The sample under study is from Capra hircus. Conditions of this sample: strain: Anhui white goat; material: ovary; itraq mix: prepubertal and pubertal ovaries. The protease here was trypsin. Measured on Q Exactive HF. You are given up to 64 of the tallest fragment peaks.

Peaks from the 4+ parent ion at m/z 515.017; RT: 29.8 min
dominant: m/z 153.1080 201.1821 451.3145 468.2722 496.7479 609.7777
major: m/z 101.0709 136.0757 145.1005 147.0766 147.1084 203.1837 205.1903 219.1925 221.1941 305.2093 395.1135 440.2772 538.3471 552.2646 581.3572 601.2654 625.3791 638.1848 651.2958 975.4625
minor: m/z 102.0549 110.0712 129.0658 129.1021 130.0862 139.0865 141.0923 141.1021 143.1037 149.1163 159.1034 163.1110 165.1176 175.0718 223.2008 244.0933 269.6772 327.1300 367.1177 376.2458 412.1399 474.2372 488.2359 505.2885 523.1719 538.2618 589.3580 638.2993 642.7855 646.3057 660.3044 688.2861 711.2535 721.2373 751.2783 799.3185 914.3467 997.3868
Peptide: (itraq8)-YIC(cam)D(-h2o)HQDTLSSK(itraq8)
Est. probability: 0.85
Also possible: something else (confidence 0.15)
Modifications: an iTRAQ 8-plex tag on the N-terminus, carbamidomethylation on C3, dehydration on D4 and an iTRAQ 8-plex tag on K12
Order taken from the database: C3-H5
Fragment annotation:
101.07,Q immonium
110.07,H immonium
136.08,Y immonium
147.08,int(SS-CO)
175.07,int(SS)
244.09,int(QD)
269.68,y(2)^2
305.21,tag ion
395.11,int(C(cam)D(-h2o)H)
440.28,a(1)
451.31,y(1)
468.27,b(1)
488.24,b(5)^2
523.17,int(C(cam)D(-h2o)HQ)
538.35,y(2)
552.26,b(6)^2
581.36,b(2)
601.27,b(7)-NH3^2
609.78,b(7)^2
625.38,y(3)
651.30,b(8)-H2O^2
660.30,b(8)^2
975.46,b(5)